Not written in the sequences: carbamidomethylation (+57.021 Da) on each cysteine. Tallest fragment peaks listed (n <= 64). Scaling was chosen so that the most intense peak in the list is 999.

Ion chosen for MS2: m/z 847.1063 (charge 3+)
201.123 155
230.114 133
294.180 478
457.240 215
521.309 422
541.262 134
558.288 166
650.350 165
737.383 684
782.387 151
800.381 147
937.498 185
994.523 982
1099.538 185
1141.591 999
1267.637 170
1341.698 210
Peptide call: QTNLTGANLEGVSLFGSLSEGAVFK (very high, 99%)
Calculated monoisotopic mass: 2538.2966 Da; Precursor error: +0.2 ppm; Intensity explained: 100%; Backbone bonds with an ion: 13 of 24; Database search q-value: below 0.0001; Protein match: Uncharacterized protein (CHLRE_16g687300v5, A0A2K3CUL8); Protein's organism: Chlamydomonas reinhardtii; Stretches of unproven order: Q1-T2, N3-L4, G6-N8, L9-G11, S13-L14, S17-L18, G21-V23, F24-K25
Peak identities:
201.123 155 SL internal
230.114 133 b2
294.180 478 y2
457.240 215 b4
521.309 422 y5
541.262 134 b5-NH3
558.288 166 b5
650.350 165 y6
737.383 684 y7
782.387 151 b8-H2O
800.381 147 b8
937.498 185 y9
994.523 982 y10
1099.538 185 b11
1141.591 999 y11
1267.637 170 b13-H2O
1341.698 210 y13

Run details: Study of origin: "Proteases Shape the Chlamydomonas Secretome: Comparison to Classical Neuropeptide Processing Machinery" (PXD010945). Source organism: Chlamydomonas reinhardtii. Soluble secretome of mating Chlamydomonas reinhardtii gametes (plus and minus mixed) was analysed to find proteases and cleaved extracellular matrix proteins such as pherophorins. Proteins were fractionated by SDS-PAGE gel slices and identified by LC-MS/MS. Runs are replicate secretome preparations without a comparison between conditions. Recorded for this sample: material: soluble secretome of mating gametes; extract: SDS-PAGE gel slice, tryptic digest. Enzymatic digestion was performed using trypsin. MS instrument: Orbitrap Fusion.